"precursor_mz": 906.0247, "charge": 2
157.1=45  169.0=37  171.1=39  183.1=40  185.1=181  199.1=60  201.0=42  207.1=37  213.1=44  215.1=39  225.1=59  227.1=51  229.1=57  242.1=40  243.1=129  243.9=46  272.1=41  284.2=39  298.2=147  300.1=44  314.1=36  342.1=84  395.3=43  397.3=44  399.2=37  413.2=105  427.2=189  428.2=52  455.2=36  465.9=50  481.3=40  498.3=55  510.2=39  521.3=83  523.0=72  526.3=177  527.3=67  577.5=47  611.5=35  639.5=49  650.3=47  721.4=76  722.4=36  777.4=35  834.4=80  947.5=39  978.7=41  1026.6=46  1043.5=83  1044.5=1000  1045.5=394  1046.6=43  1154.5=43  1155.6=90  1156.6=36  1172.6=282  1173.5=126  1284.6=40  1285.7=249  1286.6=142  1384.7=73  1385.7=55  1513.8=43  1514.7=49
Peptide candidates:
1. ALIEVLQPLIAEHQAR[+10.0083] [confident, 99%]
Mods: a heavy SILAC label on R16
Molecular formula: C75[13C]6H137N19[15N]4O23
Calculated monoisotopic mass: 1810.0340 Da
Precursor error: +0.4 ppm
Share of listed intensity explained: 72%
Backbone bonds with an ion: 10 of 15
Protein: Tryptophan--tRNA ligase, cytoplasmic (WARS1, P23381)
Neutral mass: 1810.035 Da
Order taken from the database: A1-I3, H13-R16
Fragment matches:
521.3 → y4
650.3 → y5
721.4 → y6
834.4 → y7
947.5 → y8
1044.5 → y9
523.0 → y9(2+)
1172.6 → y10
1285.7 → y11
1384.7 → y12
1513.8 → y13
298.2 → b3
427.2 → b4
526.3 → b5
639.5 → b6
1026.6 → y9-18
1154.5 → y10-18
1155.6 → y10-17
157.1 → a2
399.2 → a4
498.3 → a5
611.5 → a6
185.1 → y1 or b2
428.2 → b4+i
527.3 → b5+i
722.4 → y6+i
1045.5 → y9+i
1156.6 → y10-17+i
1173.5 → y10+i
1286.6 → y11+i
1385.7 → y12+i
1514.7 → y13+i

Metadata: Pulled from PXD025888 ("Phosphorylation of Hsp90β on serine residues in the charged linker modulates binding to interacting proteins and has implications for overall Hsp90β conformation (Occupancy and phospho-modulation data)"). Species: Homo sapiens. Recorded on Orbitrap Fusion. Low-resolution MS/MS; allow 0.5 m/z on fragment masses.